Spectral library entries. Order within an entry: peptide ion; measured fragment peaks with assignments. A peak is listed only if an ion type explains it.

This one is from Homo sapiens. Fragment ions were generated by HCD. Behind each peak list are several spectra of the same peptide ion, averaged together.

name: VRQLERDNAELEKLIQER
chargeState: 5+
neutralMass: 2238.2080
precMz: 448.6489
moz: [102.054,175.118,239.149,384.235,391.735,393.744,432.219,506.269,514.808,541.788,545.303,570.325,597.796,606.310,626.360,658.387,786.481]
ab: [0.10,0.20,0.09,0.10,0.08,0.15,0.22,1.00,0.22,0.33,0.36,0.15,0.08,0.24,0.10,0.45,0.20]
annotation: ["E immonium","y1","b2-NH3","b3","b6 2+","y6 2+","y3","b8 2+","y8 2+","b9 2+","y4","y9-H2O 2+","b10-NH3 2+","b10 2+","b5","y5","y6"]
Confidence: very strong

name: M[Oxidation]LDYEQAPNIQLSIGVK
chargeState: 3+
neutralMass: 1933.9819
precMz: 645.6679
moz: [101.071,129.102,136.076,147.113,173.128,201.123,212.103,233.132,261.127,303.203,325.187,376.154,416.287,453.248,503.319,534.825,539.218,616.404,668.261,727.436,744.461,796.319,803.357,839.367,857.546,867.356,971.590,1051.617,1068.643]
ab: [0.26,0.23,0.38,0.33,0.18,0.25,0.68,0.24,0.24,0.31,0.27,0.40,0.21,0.21,0.48,0.66,0.36,0.63,0.48,0.24,1.00,0.33,0.29,0.31,0.64,0.49,0.51,0.20,1.00]
annotation: ["Q immonium","y1-H2O","Y immonium","y1","LS-CO internal","LS internal","PN internal","a2","b2","y3","PNI internal","b3","y4","PNIQ internal","y5","y10 2+","b4","y6","b5","y7-NH3","y7","b6","b7-CH4SO","a7","y8","b7","y9","y10-NH3","y10"]
Confidence: very strong